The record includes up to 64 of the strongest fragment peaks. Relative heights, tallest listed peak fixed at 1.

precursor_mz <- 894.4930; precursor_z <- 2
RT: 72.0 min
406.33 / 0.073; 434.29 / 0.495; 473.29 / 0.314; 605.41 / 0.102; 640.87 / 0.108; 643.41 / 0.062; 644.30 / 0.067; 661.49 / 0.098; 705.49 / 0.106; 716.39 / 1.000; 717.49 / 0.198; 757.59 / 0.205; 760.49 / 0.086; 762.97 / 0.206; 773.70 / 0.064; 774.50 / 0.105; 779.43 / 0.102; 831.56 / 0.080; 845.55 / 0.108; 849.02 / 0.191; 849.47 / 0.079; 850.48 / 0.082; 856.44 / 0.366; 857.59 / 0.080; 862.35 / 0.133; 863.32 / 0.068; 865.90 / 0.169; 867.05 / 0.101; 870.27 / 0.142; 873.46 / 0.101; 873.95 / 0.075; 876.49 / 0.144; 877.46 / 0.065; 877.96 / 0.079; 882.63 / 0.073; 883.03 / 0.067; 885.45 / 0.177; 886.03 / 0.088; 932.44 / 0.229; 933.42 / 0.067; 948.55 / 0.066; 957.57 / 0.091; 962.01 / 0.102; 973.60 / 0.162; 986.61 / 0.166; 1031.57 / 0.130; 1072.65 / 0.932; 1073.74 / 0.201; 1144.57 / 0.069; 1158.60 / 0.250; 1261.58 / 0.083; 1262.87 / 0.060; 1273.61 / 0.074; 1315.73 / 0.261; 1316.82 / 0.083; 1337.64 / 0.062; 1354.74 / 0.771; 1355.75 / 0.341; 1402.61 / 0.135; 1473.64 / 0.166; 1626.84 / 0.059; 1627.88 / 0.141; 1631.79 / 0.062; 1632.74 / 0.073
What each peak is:
406.33: a1
434.29: b1
473.29: y4
644.30: b3
716.39: y7
717.49: y7 isotope
757.59: b4
831.56: y8
856.44: b5
857.59: b5 isotope
885.45: precursor-H2O++
932.44: y9
933.42: y9 isotope
957.57: b6
1031.57: y10
1072.65: b7
1073.74: b7 isotope
1144.57: y11
1315.73: b10
1316.82: b10 isotope
1337.64: y13-NH3
1354.74: y13
1355.75: y13 isotope
Top hit: (tmtpro)-EPLLVTN(deam)GADNALR - 0.99
Elemental formula: C71[13C]7H131N19[15N]2O26
Calculated mass: 1786.9750 Da
Error: -2.0 ppm
Share of listed intensity explained: 59%
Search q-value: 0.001
Protein match: WD repeat-containing protein 36 (WDR36, Q8NI36)
Taxon: Homo sapiens
Order taken from the database: P2-L3, G8-D10, N11-R14

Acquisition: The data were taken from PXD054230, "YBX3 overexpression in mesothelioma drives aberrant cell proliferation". Organism: Homo sapiens. Digest: trypsin. Recorded with CID fragmentation (instrument: Orbitrap Fusion Lumos). Fragment masses are of low resolution, good to about 0.5 m/z.